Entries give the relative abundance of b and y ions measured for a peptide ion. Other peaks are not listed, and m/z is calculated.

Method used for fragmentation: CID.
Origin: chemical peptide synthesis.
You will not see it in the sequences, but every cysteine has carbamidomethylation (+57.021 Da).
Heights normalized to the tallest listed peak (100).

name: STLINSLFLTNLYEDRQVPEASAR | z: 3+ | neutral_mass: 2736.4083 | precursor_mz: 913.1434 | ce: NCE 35
ProductMz	Height %	annotation
302.171	2.1	b3
404.225	1.0	y4
415.255	4.1	b4
507.278	3.1	y9²⁺
529.298	2.1	b5
564.791	3.1	y10²⁺
616.330	2.1	b6
629.313	6.2	y11²⁺
630.321	19.6	y6
710.844	15.5	y12²⁺
729.414	5.2	b7
767.386	5.2	y13²⁺
824.408	11.3	y14²⁺
857.448	2.1	y8
874.932	40.2	y15²⁺
876.483	14.4	b8
931.474	40.2	y16²⁺
989.567	3.1	b9
1005.008	44.3	y17²⁺
1013.549	1.0	y9
1054.555	12.4	b18²⁺
1061.550	32.0	y18²⁺
1090.614	2.1	b10
1105.066	37.1	y19²⁺
1162.088	100.0	y20²⁺
1218.630	28.9	y21²⁺
1275.172	8.2	y22²⁺
1317.741	2.1	b12

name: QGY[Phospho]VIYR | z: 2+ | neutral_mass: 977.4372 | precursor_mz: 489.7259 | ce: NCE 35
ProductMz	Height %	annotation
175.119	25.0	y1
186.087	5.0	b2
338.182	100.0	y2
397.186	7.0	y5²⁺
425.697	7.0	y6²⁺
429.117	4.0	b3
451.266	54.0	y3
528.185	3.0	b4
550.335	24.0	y4
641.269	2.0	b5
793.364	20.0	y5
804.333	2.0	b6
850.386	33.0	y6

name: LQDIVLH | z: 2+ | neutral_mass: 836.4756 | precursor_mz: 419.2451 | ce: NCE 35
ProductMz	Height %	annotation
156.077	5.0	y1
242.150	41.0	b2
269.161	4.0	y2
357.177	9.0	b3
362.703	8.0	y6²⁺
368.229	8.0	y3
470.261	3.0	b4
481.313	9.0	y4
569.329	2.0	b5
596.340	100.0	y5
682.413	2.0	b6
724.399	5.0	y6